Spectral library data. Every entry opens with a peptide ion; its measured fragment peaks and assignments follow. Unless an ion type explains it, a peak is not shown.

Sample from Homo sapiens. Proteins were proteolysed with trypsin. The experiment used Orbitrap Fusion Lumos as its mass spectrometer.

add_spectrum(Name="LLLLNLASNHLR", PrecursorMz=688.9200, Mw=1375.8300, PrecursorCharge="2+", msms=[
    (175.12, 18, "y1"),
    (199.18, 51, "a2"),
    (227.18, 82, "b2"),
    (288.20, 8, "y2"),
    (340.26, 36, "b3"),
    (341.22, 15, "LLN internal"),
    (454.30, 7, "LLLN internal"),
    (575.84, 12, "y10++"),
    (626.34, 27, "y5"),
    (697.37, 69, "y6"),
    (810.46, 33, "y7"),
    (924.50, 100, "y8"),
    (1037.58, 47, "y9")
])
Estimated confidence: confident, 99%

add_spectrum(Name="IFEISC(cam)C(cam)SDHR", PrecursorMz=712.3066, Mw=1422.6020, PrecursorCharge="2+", msms=[
    (175.12, 18, "y1"),
    (233.16, 71, "a2"),
    (249.12, 7, "FE-CO internal"),
    (261.16, 53, "b2"),
    (277.12, 22, "FE internal"),
    (312.18, 71, "y2"),
    (390.20, 38, "b3"),
    (461.17, 9, "y7++"),
    (514.24, 7, "y4"),
    (517.71, 9, "y8++"),
    (573.23, 7, "y9-H2O++"),
    (582.24, 7, "y9++"),
    (655.77, 16, "y10++"),
    (674.27, 17, "y5"),
    (834.30, 24, "y6"),
    (921.33, 100, "y7"),
    (1034.41, 54, "y8"),
    (1145.46, 8, "y9-H2O"),
    (1163.45, 50, "y9")
])
Estimated confidence: confident, 99%

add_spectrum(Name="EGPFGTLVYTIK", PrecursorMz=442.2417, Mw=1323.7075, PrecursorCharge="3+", msms=[
    (120.08, 19, "imm F"),
    (129.10, 10, "y1-H2O"),
    (130.09, 10, "y1-NH3"),
    (136.08, 25, "imm Y"),
    (147.11, 19, "y1"),
    (169.06, 6, "b2-H2O"),
    (254.15, 7, "y4-NH3++"),
    (260.20, 19, "y2"),
    (266.11, 100, "b3-H2O"),
    (302.15, 13, "GPF internal"),
    (361.25, 24, "y3"),
    (403.20, 6, "PFGT internal"),
    (413.18, 33, "b4-H2O"),
    (470.21, 6, "b5-H2O"),
    (506.30, 12, "y4-H2O"),
    (524.31, 64, "y4"),
    (571.25, 17, "b6-H2O"),
    (589.25, 7, "b6"),
    (623.37, 35, "y5"),
    (684.33, 7, "b7-H2O"),
    (736.46, 8, "y6")
])
Estimated confidence: confident, 99%

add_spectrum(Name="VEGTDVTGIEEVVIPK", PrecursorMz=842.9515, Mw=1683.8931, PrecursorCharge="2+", msms=[
    (147.11, 15, "y1"),
    (159.08, 5, "GT internal"),
    (201.12, 60, "a2"),
    (226.15, 14, "y2-H2O"),
    (229.12, 47, "b2"),
    (244.17, 100, "y2"),
    (256.09, 9, "GTD-H2O internal"),
    (274.10, 12, "GTD internal"),
    (286.14, 14, "b3"),
    (357.25, 26, "y3"),
    (387.19, 5, "b4"),
    (403.14, 13, "EGTD internal"),
    (456.32, 10, "y4"),
    (457.23, 7, "EEVV internal"),
    (474.22, 11, "a5"),
    (484.20, 21, "b5-H2O"),
    (502.21, 30, "b5"),
    (583.27, 9, "b6-H2O"),
    (684.43, 9, "y6"),
    (702.33, 6, "b7"),
    (759.36, 5, "b8"),
    (813.47, 23, "y7"),
    (926.55, 9, "y8"),
    (983.57, 54, "y9"),
    (1001.48, 8, "b10"),
    (1084.62, 70, "y10"),
    (1130.52, 11, "b11"),
    (1183.69, 20, "y11"),
    (1229.58, 9, "b12"),
    (1298.71, 12, "y12"),
    (1456.78, 17, "y14")
])
Estimated confidence: confident, 99%